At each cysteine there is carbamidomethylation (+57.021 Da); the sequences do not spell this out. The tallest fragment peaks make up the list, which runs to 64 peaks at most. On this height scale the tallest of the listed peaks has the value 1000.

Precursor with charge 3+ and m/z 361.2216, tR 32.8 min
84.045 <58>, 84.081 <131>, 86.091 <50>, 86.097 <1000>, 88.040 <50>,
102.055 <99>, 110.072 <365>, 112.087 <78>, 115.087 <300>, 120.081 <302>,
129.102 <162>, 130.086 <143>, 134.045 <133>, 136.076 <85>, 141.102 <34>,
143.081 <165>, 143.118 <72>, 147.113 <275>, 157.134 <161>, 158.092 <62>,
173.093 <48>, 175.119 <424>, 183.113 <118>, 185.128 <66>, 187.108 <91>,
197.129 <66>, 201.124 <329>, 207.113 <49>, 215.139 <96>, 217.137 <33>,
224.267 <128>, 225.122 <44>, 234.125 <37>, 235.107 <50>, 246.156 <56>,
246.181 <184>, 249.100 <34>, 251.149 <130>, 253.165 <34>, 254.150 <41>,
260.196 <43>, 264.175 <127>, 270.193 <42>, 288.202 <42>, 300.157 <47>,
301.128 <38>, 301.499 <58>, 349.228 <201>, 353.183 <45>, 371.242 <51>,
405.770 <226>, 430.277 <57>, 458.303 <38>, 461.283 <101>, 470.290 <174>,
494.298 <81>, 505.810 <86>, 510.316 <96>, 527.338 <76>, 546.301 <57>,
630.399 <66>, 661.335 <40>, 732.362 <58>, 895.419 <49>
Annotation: 175.119 y1 +R | 527.338 y4 +PVR | 264.175 y4²⁺ | 349.228 y6²⁺ +GL | 405.770 y7²⁺ +L | 470.290 y8²⁺ +E | 505.810 y9²⁺ +A | 143.081 b2 +AA | 158.092 y1-NH3 | 510.316 y4-NH3 | 461.283 y8-H2O²⁺ | 115.087 a2 | 300.157 ELG internal | 84.045 imm E-H2O | 86.097 imm L/I | 102.055 imm E | 112.087 imm R-NH3
Sequence: AAELGLPVRR, almost certain
Modifications: none
Share of listed intensity explained: 43%
From protein: Coproporphyrin III ferrochelatase (cpfC, A0ABY6ID40)
Location: 299-308
Taxon: Streptomyces peucetius
Measured neutral mass: 1080.643 Da
Stretches of unproven order: G5-L6, P7-R9

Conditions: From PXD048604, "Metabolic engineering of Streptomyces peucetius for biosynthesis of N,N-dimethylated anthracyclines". This one is from Streptomyces peucetius subsp. caesius. Digestion was done with trypsin. Data were collected with HCD fragmentation on Q Exactive HF.